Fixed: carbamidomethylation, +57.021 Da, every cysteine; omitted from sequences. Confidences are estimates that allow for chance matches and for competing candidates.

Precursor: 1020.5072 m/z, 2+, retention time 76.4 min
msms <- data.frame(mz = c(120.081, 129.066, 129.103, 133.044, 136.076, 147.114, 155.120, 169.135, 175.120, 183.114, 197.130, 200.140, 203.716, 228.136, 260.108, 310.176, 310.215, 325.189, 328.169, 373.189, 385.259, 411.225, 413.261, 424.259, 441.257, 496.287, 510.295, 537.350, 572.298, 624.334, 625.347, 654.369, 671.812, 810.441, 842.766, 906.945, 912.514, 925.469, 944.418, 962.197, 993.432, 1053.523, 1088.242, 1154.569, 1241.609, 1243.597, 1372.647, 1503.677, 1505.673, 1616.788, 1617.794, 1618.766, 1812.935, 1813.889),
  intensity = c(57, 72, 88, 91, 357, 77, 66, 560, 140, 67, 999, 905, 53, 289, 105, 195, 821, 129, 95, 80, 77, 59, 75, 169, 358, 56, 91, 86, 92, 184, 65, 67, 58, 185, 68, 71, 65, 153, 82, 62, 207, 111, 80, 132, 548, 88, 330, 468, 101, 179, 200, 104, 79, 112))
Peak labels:
  147.114 y1+
  310.176 y2+
  510.295 y4+
  624.334 y5+
  810.441 y7+
  925.469 y8+
  1053.523 y9+
  1154.569 y10+
  1241.609 y11+
  1372.647 y12+
  1503.677 y13+
  1616.788 y14+
  906.945 y16++
  228.136 b2+
  325.189 b3+
  424.259 b4+
  537.350 b5+
  129.103 y1-H2O+
  200.140 a2+
  169.135 int. PV-CO
  197.130 int. PV
  310.215 int. IPV
  441.257 int. PVIM
  572.298 int. PVIMM
  136.076 imm(Y)
  1617.794 y14+ M+1
Ranked matches:
1. NIPVIMMSTQDSVNTVYK [0.99]
Mods: none; Monoisotopic mass: 2039.0067 Da; Matched intensity: 77%; Measured neutral mass: 2039.000 Da; Residues whose order the peaks leave open: N1-I2, S12-V13, T15-V16

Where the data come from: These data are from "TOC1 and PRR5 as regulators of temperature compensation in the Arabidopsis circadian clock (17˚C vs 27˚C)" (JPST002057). Sample origin: Arabidopsis thaliana. Cleavage enzyme: trypsin. For these measurements the instrument was Orbitrap Exploris 480 and fragmentation was done by HCD.